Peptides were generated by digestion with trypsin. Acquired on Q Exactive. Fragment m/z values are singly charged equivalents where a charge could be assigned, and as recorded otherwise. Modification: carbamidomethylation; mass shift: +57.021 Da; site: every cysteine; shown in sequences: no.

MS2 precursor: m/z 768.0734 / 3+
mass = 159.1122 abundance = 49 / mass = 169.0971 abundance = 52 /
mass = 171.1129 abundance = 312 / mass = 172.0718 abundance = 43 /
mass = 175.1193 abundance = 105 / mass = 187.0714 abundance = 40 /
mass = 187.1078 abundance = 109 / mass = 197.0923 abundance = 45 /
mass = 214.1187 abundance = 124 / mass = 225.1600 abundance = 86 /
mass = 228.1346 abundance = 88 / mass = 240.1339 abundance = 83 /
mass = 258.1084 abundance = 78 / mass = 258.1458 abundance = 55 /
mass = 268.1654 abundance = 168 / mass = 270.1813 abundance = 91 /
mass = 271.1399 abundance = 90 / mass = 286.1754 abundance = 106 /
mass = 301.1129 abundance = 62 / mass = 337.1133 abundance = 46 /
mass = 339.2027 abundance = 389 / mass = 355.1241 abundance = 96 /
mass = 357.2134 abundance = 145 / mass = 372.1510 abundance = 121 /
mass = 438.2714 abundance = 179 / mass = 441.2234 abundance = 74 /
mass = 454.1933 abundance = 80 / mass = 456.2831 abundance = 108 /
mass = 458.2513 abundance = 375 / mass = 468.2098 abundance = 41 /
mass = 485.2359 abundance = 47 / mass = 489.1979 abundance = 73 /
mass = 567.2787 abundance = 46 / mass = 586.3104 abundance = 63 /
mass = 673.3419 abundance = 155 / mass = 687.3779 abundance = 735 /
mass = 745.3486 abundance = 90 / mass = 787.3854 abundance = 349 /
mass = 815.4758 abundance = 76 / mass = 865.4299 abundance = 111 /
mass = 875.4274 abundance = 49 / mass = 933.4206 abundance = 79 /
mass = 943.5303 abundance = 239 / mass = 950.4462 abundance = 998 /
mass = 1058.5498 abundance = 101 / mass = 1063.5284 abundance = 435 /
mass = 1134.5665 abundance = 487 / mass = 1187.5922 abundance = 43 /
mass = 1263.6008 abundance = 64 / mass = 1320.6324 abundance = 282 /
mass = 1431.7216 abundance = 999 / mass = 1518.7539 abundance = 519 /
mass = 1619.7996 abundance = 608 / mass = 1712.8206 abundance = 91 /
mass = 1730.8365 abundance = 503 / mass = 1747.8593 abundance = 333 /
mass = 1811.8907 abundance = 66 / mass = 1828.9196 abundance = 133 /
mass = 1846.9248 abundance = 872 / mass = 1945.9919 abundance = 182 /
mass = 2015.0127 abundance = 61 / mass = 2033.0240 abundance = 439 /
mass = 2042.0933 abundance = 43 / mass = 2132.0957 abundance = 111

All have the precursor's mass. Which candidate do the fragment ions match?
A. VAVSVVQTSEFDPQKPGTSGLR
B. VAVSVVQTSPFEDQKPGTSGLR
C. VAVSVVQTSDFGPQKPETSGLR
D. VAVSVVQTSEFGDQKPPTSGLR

VAVSVVQTSPFEDQKPGTSGLR (B). Ion matches (b and y): 17 for A, 19 for B, 14 for C and 14 for D.

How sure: near certain
What each peak is: y1 at 175.1193; y7 at 687.3779; y8 at 815.4758; y9 at 943.5303; y10 at 1058.5498; y11 at 1187.5922; y13 at 1431.7216; y14 at 1518.7539; y15 at 1619.7996; y16 at 1747.8593; y17 at 1846.9248; y18 at 1945.9919; y19 at 2033.0240; y20 at 2132.0957; b2 at 171.1129; b3 at 270.1813; b4 at 357.2134; b5 at 456.2831; b20 at 2015.0127; y16-NH3 at 1730.8365; y16-H2O++ at 865.4299; y17-H2O at 1828.9196; b4-H2O at 339.2027; b5-H2O at 438.2714; internal VS-CO at 159.1122; internal VS-H2O at 169.0971; internal VS at 187.1078; internal VQ at 228.1346; internal AVS-H2O at 240.1339; internal AVS at 258.1458; internal VSV-H2O at 268.1654; internal VSV at 286.1754; internal PFED at 489.1979; internal PFEDQK at 745.3486